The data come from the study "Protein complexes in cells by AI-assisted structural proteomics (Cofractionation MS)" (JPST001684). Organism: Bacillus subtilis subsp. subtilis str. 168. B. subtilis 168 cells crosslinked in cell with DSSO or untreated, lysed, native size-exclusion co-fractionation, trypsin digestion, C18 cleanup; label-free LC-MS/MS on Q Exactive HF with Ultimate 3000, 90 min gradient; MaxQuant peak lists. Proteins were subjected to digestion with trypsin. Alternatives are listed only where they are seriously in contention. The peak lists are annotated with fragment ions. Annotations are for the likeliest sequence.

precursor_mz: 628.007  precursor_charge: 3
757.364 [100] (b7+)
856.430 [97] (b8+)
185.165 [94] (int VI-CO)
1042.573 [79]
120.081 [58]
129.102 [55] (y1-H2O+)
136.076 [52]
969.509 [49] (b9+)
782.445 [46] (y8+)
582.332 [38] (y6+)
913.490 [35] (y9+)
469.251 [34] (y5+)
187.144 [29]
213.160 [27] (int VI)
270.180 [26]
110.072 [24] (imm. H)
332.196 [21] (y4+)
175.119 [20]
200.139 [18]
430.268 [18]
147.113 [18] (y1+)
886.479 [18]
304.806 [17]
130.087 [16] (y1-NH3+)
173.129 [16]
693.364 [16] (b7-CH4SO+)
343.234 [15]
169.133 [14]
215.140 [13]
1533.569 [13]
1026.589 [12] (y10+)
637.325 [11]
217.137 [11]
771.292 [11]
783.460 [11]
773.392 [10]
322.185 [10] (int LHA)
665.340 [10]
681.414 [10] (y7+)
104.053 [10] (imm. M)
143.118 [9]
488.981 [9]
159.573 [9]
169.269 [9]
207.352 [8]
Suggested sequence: M[Oxidation]GRPAVEVIMTVLHAGGK
Confidence: 0.99
Chemical formula: C81H140N24O23S2; Monoisotopic mass: 1880.9965 Da; Matched intensity: 58%; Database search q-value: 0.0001; Species: Bacillus subtilis; Order not shown by the fragments: M1-E7, A15-G17